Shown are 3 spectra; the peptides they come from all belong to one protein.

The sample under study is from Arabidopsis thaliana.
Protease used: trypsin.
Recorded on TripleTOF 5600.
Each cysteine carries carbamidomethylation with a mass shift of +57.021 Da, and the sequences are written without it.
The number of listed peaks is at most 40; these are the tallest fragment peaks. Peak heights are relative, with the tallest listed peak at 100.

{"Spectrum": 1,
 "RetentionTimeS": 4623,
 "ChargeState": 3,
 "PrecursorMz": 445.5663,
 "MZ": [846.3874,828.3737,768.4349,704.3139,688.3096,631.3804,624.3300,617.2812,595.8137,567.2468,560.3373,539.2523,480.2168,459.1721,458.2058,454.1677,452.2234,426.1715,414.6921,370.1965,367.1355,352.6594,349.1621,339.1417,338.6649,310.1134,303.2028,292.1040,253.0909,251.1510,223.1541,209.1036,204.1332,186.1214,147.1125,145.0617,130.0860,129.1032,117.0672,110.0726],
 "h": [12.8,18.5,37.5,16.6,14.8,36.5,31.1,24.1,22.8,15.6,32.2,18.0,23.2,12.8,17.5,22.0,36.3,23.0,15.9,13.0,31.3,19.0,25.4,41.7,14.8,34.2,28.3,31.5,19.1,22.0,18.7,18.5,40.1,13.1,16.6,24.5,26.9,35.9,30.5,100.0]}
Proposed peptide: SGGDHIHAGTVVGK (high)
Assignments:
mz,ion
110.0726,H immonium
117.0672,a2
129.1032,y1-18
130.0860,y1-17
145.0617,b2
147.1125,y1
204.1332,y2
209.1036,internal HA
223.1541,internal HI-28
251.1510,internal HI
253.0909,internal DH
303.2028,y3
310.1134,internal GDH
352.6594,b7^2
367.1355,internal GGDH
426.1715,a5
454.1677,b5
458.2058,b10-18^2
560.3373,y6
567.2468,b6
595.8137,y12^2
624.3300,y13^2
631.3804,y7
704.3139,b7
768.4349,y8

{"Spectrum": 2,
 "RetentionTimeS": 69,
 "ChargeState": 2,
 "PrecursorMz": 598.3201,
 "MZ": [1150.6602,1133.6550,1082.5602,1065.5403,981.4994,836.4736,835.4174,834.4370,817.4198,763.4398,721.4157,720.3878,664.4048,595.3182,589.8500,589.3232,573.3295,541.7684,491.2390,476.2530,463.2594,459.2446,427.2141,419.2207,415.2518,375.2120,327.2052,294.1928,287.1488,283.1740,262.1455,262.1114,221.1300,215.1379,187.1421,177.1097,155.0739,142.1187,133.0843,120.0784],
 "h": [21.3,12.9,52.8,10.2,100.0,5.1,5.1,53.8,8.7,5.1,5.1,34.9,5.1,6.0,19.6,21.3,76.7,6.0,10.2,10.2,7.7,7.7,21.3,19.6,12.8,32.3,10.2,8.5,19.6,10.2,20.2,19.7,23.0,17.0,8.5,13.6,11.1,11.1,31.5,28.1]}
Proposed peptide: ITFNFPTIDK (high)
Assignments:
mz,ion
120.0784,F immonium
187.1421,a2
215.1379,b2
459.2446,y4-17
476.2530,b4
573.3295,y5
589.3232,prec-18^2
720.3878,y6
817.4198,y7-17
834.4370,y7
981.4994,y8
1065.5403,y9-17
1082.5602,y9

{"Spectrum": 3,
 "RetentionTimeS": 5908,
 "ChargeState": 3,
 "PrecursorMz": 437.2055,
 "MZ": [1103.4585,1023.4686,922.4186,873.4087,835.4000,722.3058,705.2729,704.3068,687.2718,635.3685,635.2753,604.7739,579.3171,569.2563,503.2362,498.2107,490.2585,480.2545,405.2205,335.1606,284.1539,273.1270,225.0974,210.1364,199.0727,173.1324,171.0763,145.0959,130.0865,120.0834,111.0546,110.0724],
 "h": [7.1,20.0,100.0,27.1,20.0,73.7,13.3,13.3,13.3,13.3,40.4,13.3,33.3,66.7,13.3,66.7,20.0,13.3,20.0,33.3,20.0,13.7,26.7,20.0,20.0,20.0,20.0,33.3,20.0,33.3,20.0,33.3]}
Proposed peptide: TANTSLSHYCR (fairly high)
Assignments:
mz,ion
110.0724,H immonium
145.0959,a2
225.0974,internal SH
498.2107,y3
503.2362,y8-18^2
569.2563,y9^2
604.7739,y10^2
635.2753,y4
704.3068,y5-18
705.2729,y5-17
722.3058,y5
835.4000,y6
922.4186,y7
1023.4686,y8

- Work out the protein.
  Ribulose bisphosphate carboxylase large chain (rbcL, O03042).

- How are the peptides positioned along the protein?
  TANTSLSHYCR (275-285), SGGDHIHAGTVVGK (321-334), ITFNFPTIDK (465-474).

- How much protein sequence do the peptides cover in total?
  The peptides cover 35 of the 479 residues, i.e. 7%.